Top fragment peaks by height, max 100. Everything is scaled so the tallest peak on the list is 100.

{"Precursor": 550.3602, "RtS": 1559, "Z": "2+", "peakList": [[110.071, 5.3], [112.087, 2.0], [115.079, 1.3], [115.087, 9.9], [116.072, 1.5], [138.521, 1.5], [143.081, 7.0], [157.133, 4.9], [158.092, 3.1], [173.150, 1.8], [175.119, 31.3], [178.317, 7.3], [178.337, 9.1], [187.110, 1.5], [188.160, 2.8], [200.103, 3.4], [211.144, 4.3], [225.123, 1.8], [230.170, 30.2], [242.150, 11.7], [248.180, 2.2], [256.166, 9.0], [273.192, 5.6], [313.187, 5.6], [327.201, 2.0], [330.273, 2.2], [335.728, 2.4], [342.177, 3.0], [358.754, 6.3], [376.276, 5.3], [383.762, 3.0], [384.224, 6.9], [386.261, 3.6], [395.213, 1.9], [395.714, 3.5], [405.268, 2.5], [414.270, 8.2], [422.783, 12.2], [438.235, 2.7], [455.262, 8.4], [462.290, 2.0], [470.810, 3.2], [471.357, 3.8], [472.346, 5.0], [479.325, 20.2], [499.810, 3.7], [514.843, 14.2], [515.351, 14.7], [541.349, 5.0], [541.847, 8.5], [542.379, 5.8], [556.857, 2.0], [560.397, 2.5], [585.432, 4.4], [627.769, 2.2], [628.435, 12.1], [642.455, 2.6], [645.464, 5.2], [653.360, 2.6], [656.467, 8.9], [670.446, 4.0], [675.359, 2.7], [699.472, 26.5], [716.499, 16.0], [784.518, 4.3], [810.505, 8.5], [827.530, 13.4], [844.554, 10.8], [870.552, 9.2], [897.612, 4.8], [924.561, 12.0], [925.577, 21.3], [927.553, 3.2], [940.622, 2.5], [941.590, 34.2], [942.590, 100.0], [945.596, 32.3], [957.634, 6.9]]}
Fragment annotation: 175.12 = y1 +R | 645.46 = y3 +LK[TMT6plex] | 716.50 = y4 +A | 358.75 = y4++ | 844.55 = y5 +Q | 422.78 = y5++ | 957.63 = y6 +L | 479.33 = y6++ | 514.84 = y7++ +A | 143.08 = b2 +AA | 256.17 = b3 +L | 384.22 = b4 +Q | 455.26 = b5 +A | 158.09 = y1-NH3 | 515.35 = y2-NH3 | 628.44 = y3-NH3 | 699.47 = y4-NH3 | 827.53 = y5-NH3 | 414.27 = y5-NH3++ | 940.62 = y6-NH3 | 470.81 = y6-NH3++ | 438.24 = b5-NH3 | 115.09 = a2 | 541.85 = p-NH3++ | 313.19 = int(ALQ) | 670.45 = int(QALK[TMT6plex]) | 112.09 = immonium R-NH3 | 230.17 = tag ion
Interpretation: AALQALK[TMT6plex]R
Certainty: 0.99
Elemental formula: C46[13C]4H91N14[15N]O12
Calculated monoisotopic mass: 1098.7076 Da
Share of listed intensity explained: 44%
Bond coverage: 6 of 7
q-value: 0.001
Neutral mass: 1098.706 Da
Residues whose order the peaks leave open: L6-K7

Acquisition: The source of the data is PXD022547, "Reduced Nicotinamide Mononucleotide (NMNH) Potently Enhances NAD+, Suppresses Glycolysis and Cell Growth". Organism of origin: Homo sapiens. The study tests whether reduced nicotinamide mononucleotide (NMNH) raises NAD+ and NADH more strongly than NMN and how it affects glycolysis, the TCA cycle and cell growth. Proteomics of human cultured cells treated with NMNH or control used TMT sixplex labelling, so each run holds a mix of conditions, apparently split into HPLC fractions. Digested with trypsin. Which instrument and fragmentation? Orbitrap Fusion Lumos and HCD.